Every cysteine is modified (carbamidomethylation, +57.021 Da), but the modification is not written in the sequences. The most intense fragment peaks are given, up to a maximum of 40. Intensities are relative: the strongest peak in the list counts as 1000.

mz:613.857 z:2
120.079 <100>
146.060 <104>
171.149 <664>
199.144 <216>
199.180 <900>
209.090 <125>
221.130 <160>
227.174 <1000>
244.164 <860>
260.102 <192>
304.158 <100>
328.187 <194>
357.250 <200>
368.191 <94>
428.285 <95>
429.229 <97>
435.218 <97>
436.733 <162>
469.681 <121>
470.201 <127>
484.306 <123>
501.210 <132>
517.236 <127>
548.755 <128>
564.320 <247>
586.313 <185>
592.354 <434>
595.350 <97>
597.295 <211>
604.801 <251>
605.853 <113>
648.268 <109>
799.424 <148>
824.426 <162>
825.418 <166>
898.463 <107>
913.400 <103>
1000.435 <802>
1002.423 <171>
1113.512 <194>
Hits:
1) VVESK(carb)NVALPK: fairly high
Calculated mass: 1225.7030 Da; Bond coverage: 7 of 10; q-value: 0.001; Observed mass: 1225.699 Da; Residues whose order the peaks leave open: S4-K5, N6-V7, P10-K11
Matched peaks:
- y(2), 244.164
- a(2), 171.149
- y(10)^2, 564.320
- b(2), 199.144
- y(3), 357.250
- b(3), 328.187
- b(5), 586.313
- b(7), 799.424
- y(4), 428.285

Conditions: Sample: Homo sapiens. Sample details: strain: HepaRG; material: differentiated HepaRG cells. For digestion, trypsin was used. Data were collected on 6550 iFunnel Q-TOF LC/MS.